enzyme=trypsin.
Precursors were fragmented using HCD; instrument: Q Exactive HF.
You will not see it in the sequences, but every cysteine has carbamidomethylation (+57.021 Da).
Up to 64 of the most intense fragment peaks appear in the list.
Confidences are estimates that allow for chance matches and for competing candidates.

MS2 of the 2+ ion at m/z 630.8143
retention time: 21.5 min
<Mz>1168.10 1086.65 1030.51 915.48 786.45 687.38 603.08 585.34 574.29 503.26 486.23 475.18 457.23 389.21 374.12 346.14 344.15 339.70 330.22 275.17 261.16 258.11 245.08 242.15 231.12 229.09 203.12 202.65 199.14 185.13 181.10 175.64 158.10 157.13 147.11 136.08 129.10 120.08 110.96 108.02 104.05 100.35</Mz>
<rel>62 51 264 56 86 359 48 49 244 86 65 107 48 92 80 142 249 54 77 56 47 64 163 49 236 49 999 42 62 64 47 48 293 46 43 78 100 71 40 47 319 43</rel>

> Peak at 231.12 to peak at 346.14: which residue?
The interval measures 115.02 and matches aspartate (D), residue mass 115.03.

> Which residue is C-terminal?
Lysine [K].

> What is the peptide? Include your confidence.
#1 MVDEVLANNQK | 0.99

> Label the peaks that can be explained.
104.05 (imm. M), 129.10 (y1-H2O), 147.11 (y1), 157.13 (int. LA-CO), 185.13 (int. LA), 203.12 (a2), 229.09 (int. NN), 231.12 (b2), 245.08 (int. DE), 275.17 (y2), 344.15 (int. VDE), 346.14 (b3), 389.21 (y3), 457.23 (int. DEVL), 475.18 (b4), 486.23 (y4-NH3), 503.26 (y4), 574.29 (y5), 687.38 (y6), 786.45 (y7), 1030.51 (y9)

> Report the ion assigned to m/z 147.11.
m/z 147.11: y1, the last residue (K), charge 1+.